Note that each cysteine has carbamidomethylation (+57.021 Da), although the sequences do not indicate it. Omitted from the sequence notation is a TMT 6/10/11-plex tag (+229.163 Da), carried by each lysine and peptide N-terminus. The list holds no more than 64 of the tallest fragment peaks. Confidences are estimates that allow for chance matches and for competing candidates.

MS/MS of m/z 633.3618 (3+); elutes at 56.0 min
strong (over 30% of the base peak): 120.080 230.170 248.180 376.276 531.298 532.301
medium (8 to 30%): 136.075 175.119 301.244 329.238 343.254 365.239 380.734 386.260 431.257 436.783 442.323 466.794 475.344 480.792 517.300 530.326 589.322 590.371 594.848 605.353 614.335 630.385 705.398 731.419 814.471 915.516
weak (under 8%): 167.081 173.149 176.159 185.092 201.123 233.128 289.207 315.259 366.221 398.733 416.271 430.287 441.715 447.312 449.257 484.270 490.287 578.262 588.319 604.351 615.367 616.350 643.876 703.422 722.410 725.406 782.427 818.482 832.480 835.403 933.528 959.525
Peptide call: GVMLTTTFLDDVK
P(correct): 0.99
PTMs: only the fixed ones; Chemical formula: C80[13C]8H146N16[15N]2O25S; Explained intensity: 34%; Backbone bonds with an ion: 10 of 12; Neutral mass: 1897.064 Da; Residues whose order the peaks leave open: G1-V2
Interpreted peaks:
ion	m/z
F immonium	120.080
tag ion	230.170
y(1)	376.276
b(2)	386.260
y(2)	475.344
b(3)	517.300
y(3)	590.371
b(4)	630.385
y(4)	705.398
b(6)-H2O	814.471
y(5)	818.482
b(6)	832.480
b(7)-H2O	915.516
b(7)	933.528

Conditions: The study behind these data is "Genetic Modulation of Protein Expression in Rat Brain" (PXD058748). The sample under study is from Rattus norvegicus. Sample conditions: material: whole brain. Protease for the digest: trypsin. Instrument: Orbitrap Fusion, HCD.